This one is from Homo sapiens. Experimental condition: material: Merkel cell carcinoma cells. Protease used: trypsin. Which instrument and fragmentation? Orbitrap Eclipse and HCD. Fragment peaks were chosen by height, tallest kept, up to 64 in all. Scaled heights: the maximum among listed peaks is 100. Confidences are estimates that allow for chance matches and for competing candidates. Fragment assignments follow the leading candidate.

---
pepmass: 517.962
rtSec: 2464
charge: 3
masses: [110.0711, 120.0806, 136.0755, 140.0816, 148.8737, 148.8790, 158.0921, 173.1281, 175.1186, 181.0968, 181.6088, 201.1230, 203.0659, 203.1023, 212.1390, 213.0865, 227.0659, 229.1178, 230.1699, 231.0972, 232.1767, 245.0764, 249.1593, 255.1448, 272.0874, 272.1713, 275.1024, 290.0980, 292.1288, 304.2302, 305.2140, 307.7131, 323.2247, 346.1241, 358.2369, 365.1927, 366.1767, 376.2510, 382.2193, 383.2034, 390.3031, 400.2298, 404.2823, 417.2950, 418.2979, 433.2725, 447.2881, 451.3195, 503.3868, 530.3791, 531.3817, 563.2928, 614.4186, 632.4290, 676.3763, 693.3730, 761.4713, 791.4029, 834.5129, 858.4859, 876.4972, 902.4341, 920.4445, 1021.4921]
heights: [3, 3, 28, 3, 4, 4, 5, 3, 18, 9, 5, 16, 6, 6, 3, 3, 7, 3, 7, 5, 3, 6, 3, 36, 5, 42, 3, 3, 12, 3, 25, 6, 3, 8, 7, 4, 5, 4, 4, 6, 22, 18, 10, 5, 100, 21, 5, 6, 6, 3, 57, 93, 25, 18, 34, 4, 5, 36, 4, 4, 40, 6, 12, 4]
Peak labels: 136.08 [immonium Y]; 158.09 [y1-NH3]; 175.12 [y1]; 201.12 [internal DI-CO]; 203.10 [internal TE-CO]; 213.09 [internal TE-H2O]; 227.07 [internal ED-H2O]; 229.12 [internal DI]; 231.10 [internal TE]; 245.08 [internal ED]; 255.14 [y2-NH3]; 272.17 [y2]; 292.13 [internal YQ]; 305.21 [whole tag]; 346.12 [internal TED]; 382.22 [y3-H2O]; 383.20 [y3-NH3]; 390.30 [a1]; 400.23 [y3]; 418.30 [b1]; 503.39 [a2]; 531.38 [b2]; 563.29 [y4]; 614.42 [b3-H2O]; 632.43 [b3]; 676.38 [y5]; 761.47 [b4]; 791.40 [y6]; 858.49 [b5-H2O]; 876.50 [b5]; 902.43 [y7-H2O]; 920.44 [y7]; 1021.49 [y8]
Proposed sequence: (tmtpro)-LLTEDIYQPR
ID confidence: very strong
PTMs: a TMTpro tag on the N-terminus
Molecular formula: C64[13C]7H115N15[15N]2O21
From protein: Alpha-2-macroglobulin (A2M, Q7SIH1)
Species: Bos taurus
Neutral mass: 1550.864 Da
Residues whose order the peaks leave open: none